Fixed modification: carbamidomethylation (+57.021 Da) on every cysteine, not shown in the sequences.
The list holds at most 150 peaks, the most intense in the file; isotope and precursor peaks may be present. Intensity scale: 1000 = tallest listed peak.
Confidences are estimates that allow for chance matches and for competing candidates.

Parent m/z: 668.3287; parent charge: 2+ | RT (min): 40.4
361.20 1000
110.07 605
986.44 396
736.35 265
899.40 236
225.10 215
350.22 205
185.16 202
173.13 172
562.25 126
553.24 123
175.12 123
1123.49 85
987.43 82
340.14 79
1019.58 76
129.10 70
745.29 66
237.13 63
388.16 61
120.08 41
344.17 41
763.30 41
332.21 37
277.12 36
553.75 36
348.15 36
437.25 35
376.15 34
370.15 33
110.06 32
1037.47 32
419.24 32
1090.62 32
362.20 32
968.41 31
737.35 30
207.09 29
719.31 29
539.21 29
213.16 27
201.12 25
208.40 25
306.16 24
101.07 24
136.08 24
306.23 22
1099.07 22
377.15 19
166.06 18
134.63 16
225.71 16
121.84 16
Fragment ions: 175.12 y1 +R, 361.20 y2 +W, 736.35 y5 +PYD, 899.40 y6 +Y, 986.44 y7 +S, 1123.49 y8 +H, 562.25 y8++, 213.16 b2 +LV, 350.22 b3 +H, 437.25 b4 +S, 344.17 y2-NH3, 719.31 y5-NH3, 968.41 y7-H2O, 553.24 y8-H2O++, 332.21 b3-H2O, 419.24 b4-H2O, 185.16 a2, 207.09 internal HS-H2O, 225.10 internal HS, 237.13 internal VH, 348.15 internal SYP, 370.15 internal HSY-H2O, 376.15 internal PYD, 388.16 internal HSY, 539.21 internal YPYD, 110.07 H immonium, 136.08 Y immonium, 362.20 y2 M+1, 377.15 internal PYD M+1, 553.75 y8-H2O++ M+1, 737.35 y5 M+1, 987.43 y7 M+1
Best candidate: LVHSYPYDWR
Match probability: 99%
Could also be: none close
Share of listed intensity explained: 83% | Backbone bonds with an ion: 6 of 9 | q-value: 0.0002 | From protein: Isoleucine--tRNA ligase, mitochondrial (IARS2, Q9NSE4) | Residues: 459-468 | Organism: Homo sapiens | Observed mass: 1334.643 Da | Residues the ladder does not order: L1-V2, P6-D8

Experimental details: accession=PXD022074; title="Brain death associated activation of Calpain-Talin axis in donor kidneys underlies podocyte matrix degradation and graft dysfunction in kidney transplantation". Material from Homo sapiens was analysed. The sample: run type: fraction series; material: kidney cortex biopsy, pooled; fraction: gel slice 07. Digestion of the proteins employed trypsin. These spectra were measured on Q Exactive HF.